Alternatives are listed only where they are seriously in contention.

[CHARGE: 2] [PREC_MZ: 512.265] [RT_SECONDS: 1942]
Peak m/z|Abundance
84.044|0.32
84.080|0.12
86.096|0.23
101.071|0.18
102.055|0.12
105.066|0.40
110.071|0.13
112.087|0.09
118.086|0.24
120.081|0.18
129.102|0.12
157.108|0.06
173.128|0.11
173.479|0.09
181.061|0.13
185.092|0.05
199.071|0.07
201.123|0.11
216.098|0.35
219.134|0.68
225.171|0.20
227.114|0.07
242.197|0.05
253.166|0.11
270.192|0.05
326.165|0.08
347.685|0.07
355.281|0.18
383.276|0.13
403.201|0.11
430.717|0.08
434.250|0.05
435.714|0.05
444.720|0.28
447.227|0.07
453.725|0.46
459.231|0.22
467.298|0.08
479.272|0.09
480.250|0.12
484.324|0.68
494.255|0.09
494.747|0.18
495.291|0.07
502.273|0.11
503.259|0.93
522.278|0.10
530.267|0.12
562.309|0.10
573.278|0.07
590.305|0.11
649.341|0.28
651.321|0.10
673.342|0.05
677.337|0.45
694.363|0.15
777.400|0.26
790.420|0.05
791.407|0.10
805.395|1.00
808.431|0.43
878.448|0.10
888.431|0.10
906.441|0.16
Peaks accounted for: 118.086 (y1) | 219.134 (y2) | 808.431 (y7) | 216.098 (b2) | 459.231 (b4) | 530.267 (b5) | 677.337 (b6) | 805.395 (b7) | 403.201 (b7++) | 906.441 (b8) | 453.725 (b8++) | 201.123 (y2-H2O) | 790.420 (y7-H2O) | 791.407 (y7-NH3) | 199.071 (b2-NH3) | 888.431 (b8-H2O) | 444.720 (b8-H2O++) | 502.273 (a5) | 649.341 (a6) | 777.400 (a7) | 878.448 (a8) | 503.259 (precursor-H2O++) | 84.044 (immonium Q-NH3) | 101.071 (immonium Q) | 112.087 (immonium R-NH3) | 120.081 (immonium F)
Peptide call: SQSRAFQTV - confident
Elemental formula: C43H70N14O15 | Theoretical neutral mass: 1022.5145 Da | Bonds covered: 6 of 8 | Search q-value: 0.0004 | Protein match: CXADR-like membrane protein (CLMP, Q9H6B4) | Taxon: Homo sapiens | Measured neutral mass: 1022.515 Da

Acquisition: The sample originates from Homo sapiens. Experimental condition: run type: fraction series; strain: SK-N-MC expressing HLA-A*02:01; material: cells; health: Ewing sarcoma; treatment: interferon gamma; dose: 100 IU/mL; time: 24 h; extract: HLA class I peptides (bb7.2 immunoprecipitation); fraction: 3. Protease treatment was omitted before the peptides were measured. The instrument in this experiment was Orbitrap Fusion; ions were fragmented by HCD.